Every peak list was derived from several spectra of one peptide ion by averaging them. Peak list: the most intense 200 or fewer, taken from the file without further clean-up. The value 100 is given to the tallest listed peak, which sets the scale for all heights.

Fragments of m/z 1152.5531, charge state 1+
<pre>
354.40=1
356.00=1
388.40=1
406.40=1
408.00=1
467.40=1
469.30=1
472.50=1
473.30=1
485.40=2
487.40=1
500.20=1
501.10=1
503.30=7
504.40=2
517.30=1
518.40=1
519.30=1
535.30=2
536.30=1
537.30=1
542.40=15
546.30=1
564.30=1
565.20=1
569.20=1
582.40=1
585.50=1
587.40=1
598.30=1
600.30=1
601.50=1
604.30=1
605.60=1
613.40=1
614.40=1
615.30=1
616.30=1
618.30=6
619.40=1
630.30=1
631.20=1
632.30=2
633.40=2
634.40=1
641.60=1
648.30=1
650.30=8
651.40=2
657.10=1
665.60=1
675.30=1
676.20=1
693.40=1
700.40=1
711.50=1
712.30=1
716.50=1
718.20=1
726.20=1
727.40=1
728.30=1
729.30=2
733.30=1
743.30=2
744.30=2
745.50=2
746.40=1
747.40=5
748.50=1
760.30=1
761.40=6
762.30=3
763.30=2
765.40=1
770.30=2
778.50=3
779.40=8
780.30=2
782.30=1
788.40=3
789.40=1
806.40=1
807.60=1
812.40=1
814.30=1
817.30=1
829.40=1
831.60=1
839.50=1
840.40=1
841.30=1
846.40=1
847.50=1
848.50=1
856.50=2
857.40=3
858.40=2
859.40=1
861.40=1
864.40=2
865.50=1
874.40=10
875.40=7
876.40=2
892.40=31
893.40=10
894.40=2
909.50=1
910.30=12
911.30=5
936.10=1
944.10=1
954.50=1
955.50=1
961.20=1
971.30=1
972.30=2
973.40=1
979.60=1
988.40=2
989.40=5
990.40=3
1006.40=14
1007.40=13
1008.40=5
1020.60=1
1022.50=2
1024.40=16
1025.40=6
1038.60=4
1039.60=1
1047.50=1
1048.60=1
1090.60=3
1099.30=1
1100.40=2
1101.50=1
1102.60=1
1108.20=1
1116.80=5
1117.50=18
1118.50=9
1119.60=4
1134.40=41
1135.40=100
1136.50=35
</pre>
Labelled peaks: 503.30 = y4, 504.40 = y4 iso1, 618.30 = y5, 619.40 = y5 iso1, 632.30 = b5-H2O, 747.40 = y6, 748.50 = y6 iso1, 779.40 = b6, 780.30 = b6 iso1, 874.40 = b7-H2O, 875.40 = b7-H2O iso1, 892.40 = b7, 893.40 = b7 iso1, 910.30 = y7, 911.30 = y7 iso1, 988.40 = b8-H2O, 1006.40 = b8, 1134.40 = precursor-H2O
Possible identities:
1. NKYEDEINK (99%)
Mods: none
Calculated mass: 1151.5459 Da
Explained intensity: 30%
Cleavages seen: 7 of 8

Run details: Taxon: Rattus norvegicus. The technique used to fragment the peptides was CID. Fragments were measured at unit resolution, so match them within 0.5 m/z.